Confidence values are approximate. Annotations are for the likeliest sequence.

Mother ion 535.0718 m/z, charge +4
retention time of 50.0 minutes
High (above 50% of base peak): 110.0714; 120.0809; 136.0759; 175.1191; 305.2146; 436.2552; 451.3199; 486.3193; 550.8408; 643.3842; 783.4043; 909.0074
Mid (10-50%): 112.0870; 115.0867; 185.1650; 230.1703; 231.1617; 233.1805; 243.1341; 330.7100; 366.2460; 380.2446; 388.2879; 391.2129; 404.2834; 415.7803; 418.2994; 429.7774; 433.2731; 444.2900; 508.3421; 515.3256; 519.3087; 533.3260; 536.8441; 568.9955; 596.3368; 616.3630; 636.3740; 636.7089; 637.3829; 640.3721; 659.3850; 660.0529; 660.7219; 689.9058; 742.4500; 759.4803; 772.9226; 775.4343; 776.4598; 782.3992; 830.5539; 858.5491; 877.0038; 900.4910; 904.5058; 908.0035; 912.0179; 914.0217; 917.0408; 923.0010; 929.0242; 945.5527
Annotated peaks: y1 +K(tmtpro) 451.3199 | y2 +G 508.3421 | y3 +E 637.3829 | y6++ +MIR 519.3087 | y8++ +LE 640.3721 | y9++ +V 689.9058 | b1++ +(tmtpro)-R 231.1617 | b4++ +AAG 330.7100 | b5 +V 759.4803 | b5++ 380.2446 | b6 +V 858.5491 | b6++ 429.7774 | b7++ +L 486.3193 | b8++ +E 550.8408 | b9++ +M 616.3630 | y4-NH3 776.4598 | b2-NH3 515.3256 | b4-NH3 643.3842 | b5-NH3 742.4500 | a6 830.5539 | immonium R-NH3 112.0870 | tag ion 305.2146
Sequences that fit:
1. (tmtpro)-RAAGVVLEMIREGK(tmtpro)	secure, 99%
PTMs: a TMTpro tag on the N-terminus and a TMTpro tag on K14 | Chemical formula: C81[13C]14H167N23[15N]4O25S | Matched intensity: 35% | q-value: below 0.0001 | Protein's organism: Homo sapiens | Neutral mass: 2136.258 Da | Residues the ladder does not order: A2-G4, I10-R11

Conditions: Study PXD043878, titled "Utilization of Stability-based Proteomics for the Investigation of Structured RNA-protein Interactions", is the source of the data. organism=Homo sapiens. The sample: strain: LNCaP; material: nuclear lysate. The protein sample was treated with trypsin for digestion. Fragmentation by HCD; spectra measured on Orbitrap Exploris 480.